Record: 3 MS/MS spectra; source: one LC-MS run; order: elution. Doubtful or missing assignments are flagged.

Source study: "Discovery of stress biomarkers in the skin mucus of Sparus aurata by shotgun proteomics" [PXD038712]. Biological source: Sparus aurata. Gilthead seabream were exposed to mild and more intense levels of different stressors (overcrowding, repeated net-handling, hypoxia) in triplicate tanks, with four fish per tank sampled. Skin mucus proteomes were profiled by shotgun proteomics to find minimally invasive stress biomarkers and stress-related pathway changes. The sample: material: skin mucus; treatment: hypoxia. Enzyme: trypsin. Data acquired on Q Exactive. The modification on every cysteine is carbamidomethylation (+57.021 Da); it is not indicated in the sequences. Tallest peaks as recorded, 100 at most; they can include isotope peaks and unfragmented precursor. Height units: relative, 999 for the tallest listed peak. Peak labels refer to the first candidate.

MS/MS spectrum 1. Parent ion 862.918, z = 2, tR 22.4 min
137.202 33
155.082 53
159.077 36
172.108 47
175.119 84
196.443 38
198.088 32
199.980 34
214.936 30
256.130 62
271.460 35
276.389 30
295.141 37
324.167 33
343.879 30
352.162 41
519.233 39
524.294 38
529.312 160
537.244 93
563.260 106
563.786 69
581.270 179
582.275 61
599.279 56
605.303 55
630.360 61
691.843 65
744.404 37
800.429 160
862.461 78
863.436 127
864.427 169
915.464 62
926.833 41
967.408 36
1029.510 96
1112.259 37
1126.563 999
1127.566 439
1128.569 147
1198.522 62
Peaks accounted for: y1 (175.119) | y5 (529.312) | y6 (630.360) | y7 (744.404) | y9 (915.464) | y11 (1029.510) | y12 (1126.563) | y12 2+ (563.786) | b8 (599.279) | y13-H2O 2+ (605.303) | b8-H2O (581.270) | int. GP (155.082) | int. GT (159.077) | int. PGT (256.130) | b8-H2O iso1 (582.275) | y12 iso1 (1127.566) | y12 iso2 (1128.569)
Matches:
#1 AGTGGPGTPGGGNNTPGTVR, probability 0.90
Explained intensity: 64%
Order taken from the database: A1-T8, G12-N13, P16-V19

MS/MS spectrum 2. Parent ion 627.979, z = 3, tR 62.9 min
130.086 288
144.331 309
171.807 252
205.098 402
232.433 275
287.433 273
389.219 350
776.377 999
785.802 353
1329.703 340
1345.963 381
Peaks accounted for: y8 (776.377) | b2 (205.098) | b4 (389.219) | y1-NH3 (130.086)
Matches:
#1 FGALTSAGSAGSVGSADVEAK, probability 0.60
#2 something unlisted, probability 0.40

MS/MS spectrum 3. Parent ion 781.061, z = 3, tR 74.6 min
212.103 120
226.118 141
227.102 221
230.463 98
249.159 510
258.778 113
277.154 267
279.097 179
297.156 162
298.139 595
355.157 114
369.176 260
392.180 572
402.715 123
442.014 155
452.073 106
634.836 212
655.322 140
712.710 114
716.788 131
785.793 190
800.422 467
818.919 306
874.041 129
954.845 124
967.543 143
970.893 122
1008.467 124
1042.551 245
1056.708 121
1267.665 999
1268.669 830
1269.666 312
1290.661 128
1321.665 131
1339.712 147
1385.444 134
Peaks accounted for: y8 (800.422) | y10 (1042.551) | y12 (1267.665) | b2 (277.154) | b3 (392.180) | y13-NH3 (1321.665) | a2 (249.159) | int. NP (212.103) | int. PQ (226.118) | int. PE (227.102) | int. YD (279.097) | int. APQ (297.156) | int. PEA (298.139) | int. PQE (355.157) | int. PEAA (369.176) | y12 iso1 (1268.669) | y12 iso2 (1269.666)
Matches:
#1 IYDLSNPEAAPQEISGHTSAIK, probability 0.60
#2 something unlisted, probability 0.40